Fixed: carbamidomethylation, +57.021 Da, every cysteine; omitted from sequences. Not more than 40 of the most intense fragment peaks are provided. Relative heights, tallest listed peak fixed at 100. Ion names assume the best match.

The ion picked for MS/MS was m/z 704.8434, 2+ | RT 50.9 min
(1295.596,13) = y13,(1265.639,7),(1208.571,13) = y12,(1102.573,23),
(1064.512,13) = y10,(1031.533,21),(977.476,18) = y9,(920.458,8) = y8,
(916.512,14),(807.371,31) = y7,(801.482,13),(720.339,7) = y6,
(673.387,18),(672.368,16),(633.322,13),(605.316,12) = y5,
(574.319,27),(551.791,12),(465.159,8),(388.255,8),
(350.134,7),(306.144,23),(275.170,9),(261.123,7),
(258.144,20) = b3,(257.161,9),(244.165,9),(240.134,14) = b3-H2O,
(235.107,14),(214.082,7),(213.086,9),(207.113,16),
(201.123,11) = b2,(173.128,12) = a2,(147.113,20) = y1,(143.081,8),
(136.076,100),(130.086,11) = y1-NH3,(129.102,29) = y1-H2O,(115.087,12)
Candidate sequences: {"ISGSSGLSDSEIEK": "99%"}
PTMs: none; Chemical formula: C57H97N15O26; Precursor mass error: -0.5 ppm; Bonds covered: 10 of 13; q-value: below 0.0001; Taxon: Helicobacter cinaedi; Measured neutral mass: 1407.672 Da; Order not fixed by the main ion series: S10-E13

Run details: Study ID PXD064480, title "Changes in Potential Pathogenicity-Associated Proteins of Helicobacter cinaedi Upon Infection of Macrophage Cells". The sample originates from Helicobacter cinaedi CCUG 18818 = ATCC BAA-847. Experimental condition: strain: ATCC BAA-847. The protease used was trypsin. MS used: Q Exactive HF.